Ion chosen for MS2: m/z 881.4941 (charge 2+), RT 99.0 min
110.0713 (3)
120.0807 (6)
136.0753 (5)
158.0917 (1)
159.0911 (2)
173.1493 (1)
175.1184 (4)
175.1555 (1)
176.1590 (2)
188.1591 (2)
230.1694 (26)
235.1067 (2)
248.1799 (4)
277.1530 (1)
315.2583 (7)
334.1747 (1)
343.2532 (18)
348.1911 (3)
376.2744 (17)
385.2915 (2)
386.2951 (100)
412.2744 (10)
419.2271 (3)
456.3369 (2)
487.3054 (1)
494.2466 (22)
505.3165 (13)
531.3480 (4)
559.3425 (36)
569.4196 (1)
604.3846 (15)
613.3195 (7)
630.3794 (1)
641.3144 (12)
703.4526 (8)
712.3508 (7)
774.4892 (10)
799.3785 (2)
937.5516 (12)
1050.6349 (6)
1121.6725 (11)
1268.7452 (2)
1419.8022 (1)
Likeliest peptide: [TMT6plex]-LC[Trioxidation]FALYAVVEK[TMT6plex] [90%]
PTMs: a TMT 6/10/11-plex tag on the N-terminus, trioxidation on C2 and a TMT 6/10/11-plex tag on K11
Precursor mass error: -2.9 ppm
Backbone bonds with an ion: 10 of 10
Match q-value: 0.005
Neutral mass: 1760.974 Da
Assigned peaks: 120.08 imm. F, 136.08 imm. Y, 230.17 cleaved tag, 235.11 int. YA, 277.15 int. LY, 315.26 a1, 334.17 int. YAV, 343.25 b1, 348.19 int. ALY, 376.27 y1, 419.23 int. ALYA, 487.31 y2-H2O, 494.25 b2, 505.32 y2, 604.38 y3, 613.32 a3, 641.31 b3, 703.45 y4, 712.35 b4, 774.49 y5, 937.55 y6, 1050.63 y7, 1121.67 y8, 1268.75 y9

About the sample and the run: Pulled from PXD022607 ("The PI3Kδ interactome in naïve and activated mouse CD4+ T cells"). The sample was prepared from Mus musculus. Sample conditions: material: CD4+ T cell blasts; extract: streptavidin affinity purification; mixed: p110δ-AviTag vs control pull-down, unstimulated vs TCR-stimulated. Protein cleavage by trypsin. Run on Q Exactive Plus, fragmented with HCD.